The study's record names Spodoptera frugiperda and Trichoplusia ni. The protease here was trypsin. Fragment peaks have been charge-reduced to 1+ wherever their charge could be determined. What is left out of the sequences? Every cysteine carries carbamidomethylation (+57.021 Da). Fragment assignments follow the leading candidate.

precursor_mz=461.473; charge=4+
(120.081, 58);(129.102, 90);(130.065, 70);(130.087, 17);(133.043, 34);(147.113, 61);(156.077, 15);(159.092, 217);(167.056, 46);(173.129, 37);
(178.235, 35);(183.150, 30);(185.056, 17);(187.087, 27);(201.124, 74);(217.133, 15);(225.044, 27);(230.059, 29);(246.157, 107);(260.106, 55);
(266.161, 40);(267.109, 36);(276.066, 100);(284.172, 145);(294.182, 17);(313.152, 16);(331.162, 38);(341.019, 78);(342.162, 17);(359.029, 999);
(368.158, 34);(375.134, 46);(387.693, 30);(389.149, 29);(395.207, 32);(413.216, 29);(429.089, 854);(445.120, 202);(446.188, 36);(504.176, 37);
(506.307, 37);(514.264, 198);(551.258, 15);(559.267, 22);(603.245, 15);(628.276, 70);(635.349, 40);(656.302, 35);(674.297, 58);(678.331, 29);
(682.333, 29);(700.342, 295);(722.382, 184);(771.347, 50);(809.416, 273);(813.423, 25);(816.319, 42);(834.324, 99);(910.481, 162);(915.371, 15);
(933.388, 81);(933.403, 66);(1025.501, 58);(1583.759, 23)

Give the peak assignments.
y1+ +K at 147.11, y2+ +H at 284.17, y3+ +E at 413.22, y4+ +T at 514.26, y5+ +W at 700.34, y6+ +L at 813.42, y7+ +P at 910.48, y8+ +D at 1025.50, y11++ +DSK at 678.33, y13+ +DL at 1583.76, b2+ +VC at 260.11, b3+ +D at 375.13, b5+ +LD at 603.25, b8+ +SKD at 933.40, y1-H2O+ at 129.10, y1-NH3+ at 130.09, y2-H2O+ at 266.16, y3-H2O+ at 395.21, y5-H2O+ at 682.33, y5-NH3++ at 342.16, b11-H2O++ at 656.30, b13-H2O++ at 771.35, internal-DSK-H2O at 313.15, internal-DSK at 331.16, internal-TEH at 368.16, internal-CDL at 389.15, internal-DSKD at 446.19, internal-CDLD at 504.18, immonium C(cam) at 133.04, immonium W at 159.09

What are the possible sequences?
VCDLDSKDPLWTEHK
Estimated confidence: 99%
Alternative assignments: none

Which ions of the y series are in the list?
y1, y2, y3, y4, y5, y6, y7, y8, y11 and y13.

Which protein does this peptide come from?
Protein sly1 homolog (LOC113497207, A0A7E5VWE7, Trichoplusia ni), residues 300 to 314.